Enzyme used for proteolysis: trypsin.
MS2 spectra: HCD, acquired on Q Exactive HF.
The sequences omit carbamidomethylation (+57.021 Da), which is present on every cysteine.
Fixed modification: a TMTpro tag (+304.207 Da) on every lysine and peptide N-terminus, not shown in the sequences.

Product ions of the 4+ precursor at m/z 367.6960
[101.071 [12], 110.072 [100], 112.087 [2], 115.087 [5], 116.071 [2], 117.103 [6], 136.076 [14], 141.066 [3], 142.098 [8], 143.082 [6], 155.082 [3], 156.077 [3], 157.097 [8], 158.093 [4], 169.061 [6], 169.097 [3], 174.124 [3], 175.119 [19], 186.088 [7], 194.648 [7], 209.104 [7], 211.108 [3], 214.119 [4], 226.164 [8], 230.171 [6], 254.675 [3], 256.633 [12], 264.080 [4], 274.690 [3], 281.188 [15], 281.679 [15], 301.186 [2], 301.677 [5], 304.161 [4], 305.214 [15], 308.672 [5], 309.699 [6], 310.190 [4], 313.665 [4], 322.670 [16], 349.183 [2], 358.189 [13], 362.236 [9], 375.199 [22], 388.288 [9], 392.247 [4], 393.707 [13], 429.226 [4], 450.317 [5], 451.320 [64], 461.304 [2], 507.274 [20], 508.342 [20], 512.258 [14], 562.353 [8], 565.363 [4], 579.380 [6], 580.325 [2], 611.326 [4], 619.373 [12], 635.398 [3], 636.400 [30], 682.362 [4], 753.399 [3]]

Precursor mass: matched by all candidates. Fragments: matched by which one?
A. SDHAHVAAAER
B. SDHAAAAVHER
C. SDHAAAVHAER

Option: C; peptide: SDHAAAVHAER. Matched b and y ions by option: 9 for A, 11 for B and 14 for C.

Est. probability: 0.99
Peak labels:
110.072 → imm(H)
112.087 → imm(R-NH3)
115.087 → int AA-CO
143.082 → int AA
158.093 → y1-NH3
175.119 → y1
209.104 → int HA
214.119 → int AAA
256.633 → y4++
304.161 → y2
305.214 → tag ion
313.665 → b3-H2O++
322.670 → b3++
349.183 → b4-H2O++
358.189 → b4++
375.199 → y3
392.247 → b1
393.707 → b5++
429.226 → b6++
507.274 → b2
512.258 → y4
611.326 → y5
682.362 → y6
753.399 → y7